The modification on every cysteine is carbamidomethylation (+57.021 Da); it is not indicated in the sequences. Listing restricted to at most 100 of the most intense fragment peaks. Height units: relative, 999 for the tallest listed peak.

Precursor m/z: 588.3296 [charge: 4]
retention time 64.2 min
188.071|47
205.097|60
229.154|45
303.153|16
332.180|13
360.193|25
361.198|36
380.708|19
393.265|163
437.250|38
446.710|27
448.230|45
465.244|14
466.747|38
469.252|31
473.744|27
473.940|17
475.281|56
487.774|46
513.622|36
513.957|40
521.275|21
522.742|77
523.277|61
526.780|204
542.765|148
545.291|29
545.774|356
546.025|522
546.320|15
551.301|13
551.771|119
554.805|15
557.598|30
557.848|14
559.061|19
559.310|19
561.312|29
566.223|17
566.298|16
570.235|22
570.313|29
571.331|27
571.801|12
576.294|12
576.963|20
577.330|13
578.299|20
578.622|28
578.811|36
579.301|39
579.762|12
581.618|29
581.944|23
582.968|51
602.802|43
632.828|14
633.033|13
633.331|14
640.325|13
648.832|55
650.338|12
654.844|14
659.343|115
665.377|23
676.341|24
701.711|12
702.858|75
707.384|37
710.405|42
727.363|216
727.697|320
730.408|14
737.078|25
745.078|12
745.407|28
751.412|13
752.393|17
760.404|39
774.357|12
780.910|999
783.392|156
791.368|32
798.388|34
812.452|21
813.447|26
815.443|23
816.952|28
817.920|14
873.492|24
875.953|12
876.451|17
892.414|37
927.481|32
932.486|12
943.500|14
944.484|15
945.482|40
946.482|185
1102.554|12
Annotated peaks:
m/z 393.265: y7++
m/z 475.281: y13+++
m/z 513.622: y14+++
m/z 665.377: y18+++
m/z 812.452: b8+
m/z 927.481: b9+
m/z 576.294: b11++
m/z 632.828: b12++
m/z 676.341: b13++
m/z 783.392: b15++
m/z 875.953: b17++
m/z 707.384: b20+++
m/z 745.078: b21+++
m/z 513.957: y14+++ isotope
m/z 633.331: b12++ isotope
m/z 745.407: b21+++ isotope
m/z 876.451: b17++ isotope
Match: AADVKIVDDSHISVDGKQIKIV
Posterior probability: 65%
Other candidates: none of these (35%)
Precursor neutral mass: 2349.289 Da

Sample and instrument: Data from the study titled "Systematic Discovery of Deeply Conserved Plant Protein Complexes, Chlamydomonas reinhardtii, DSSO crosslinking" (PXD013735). Sampled organism(s): Chlamydomonas reinhardtii. Sample conditions: run type: fraction series; strain: UTEX 90; material: whole-cell native extract; treatment: DSSO crosslinking (0.5 mM, 1 hour); extract: size exclusion chromatography fraction of native extract; fraction: SEC fraction 15. The protease used was chymotrypsin. Recorded with CID fragmentation (instrument: Orbitrap Fusion Lumos).